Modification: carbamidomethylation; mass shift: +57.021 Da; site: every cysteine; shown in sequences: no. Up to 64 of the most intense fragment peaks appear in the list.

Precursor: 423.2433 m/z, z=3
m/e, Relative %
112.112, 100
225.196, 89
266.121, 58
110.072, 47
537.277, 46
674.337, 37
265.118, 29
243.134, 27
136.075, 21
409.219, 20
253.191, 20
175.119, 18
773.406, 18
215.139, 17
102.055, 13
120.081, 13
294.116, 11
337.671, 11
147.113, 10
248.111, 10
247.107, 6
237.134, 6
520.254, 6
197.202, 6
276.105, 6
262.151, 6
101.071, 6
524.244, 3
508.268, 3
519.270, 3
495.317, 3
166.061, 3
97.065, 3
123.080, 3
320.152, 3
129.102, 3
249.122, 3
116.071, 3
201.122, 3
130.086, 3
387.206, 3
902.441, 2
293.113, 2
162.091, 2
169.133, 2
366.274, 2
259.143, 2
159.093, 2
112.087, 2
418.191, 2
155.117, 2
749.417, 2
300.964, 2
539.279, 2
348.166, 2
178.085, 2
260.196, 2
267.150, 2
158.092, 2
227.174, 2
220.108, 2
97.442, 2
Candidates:
* [+26.0157]-LILEVHQFSR - 85%
Modifications: an acetaldehyde adduct on the N-terminus; Monoisotopic mass: 1266.7085 Da; Mass error: -0.3 ppm; Matched intensity: 71%; Cleavages seen: 8 of 9; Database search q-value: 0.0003; Protein: Spectrin beta chain, non-erythrocytic 1 (Sptbn1, Q62261); Measured neutral mass: 1266.708 Da; Stretches of unproven order: L1-I2
Annotated peaks: 101.07: immonium Q | 102.06: immonium E | 110.07: immonium H | 112.09: immonium R-NH3 | 112.11: a1 | 120.08: immonium F | 158.09: y1-NH3 | 175.12: y1 | 215.14: internal LE-CO | 225.20: a2 | 227.17: internal IL | 237.13: internal VH | 243.13: internal LE | 253.19: b2 | 262.15: y2 | 337.67: y5++ | 366.27: b3 | 387.21: y6++ | 409.22: y3 | 495.32: b4 | 508.27: y8++ | 519.27: y4-H2O | 520.25: y4-NH3 | 537.28: y4 | 674.34: y5 | 773.41: y6 | 902.44: y7

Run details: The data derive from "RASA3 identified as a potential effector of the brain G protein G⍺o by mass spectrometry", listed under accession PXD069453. Species of origin: Mus musculus. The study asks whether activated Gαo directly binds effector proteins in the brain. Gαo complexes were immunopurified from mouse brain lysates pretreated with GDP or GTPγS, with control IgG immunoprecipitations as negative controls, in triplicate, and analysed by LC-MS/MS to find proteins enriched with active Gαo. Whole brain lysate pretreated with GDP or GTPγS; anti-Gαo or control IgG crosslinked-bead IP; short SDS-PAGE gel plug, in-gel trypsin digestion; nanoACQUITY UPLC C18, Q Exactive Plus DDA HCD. Recorded for this sample: material: whole brain lysate immunoprecipitate; treatment: control IgG IP; extract: gel plug in-gel tryptic digest. Proteolysis: trypsin. Spectra from Q Exactive Plus.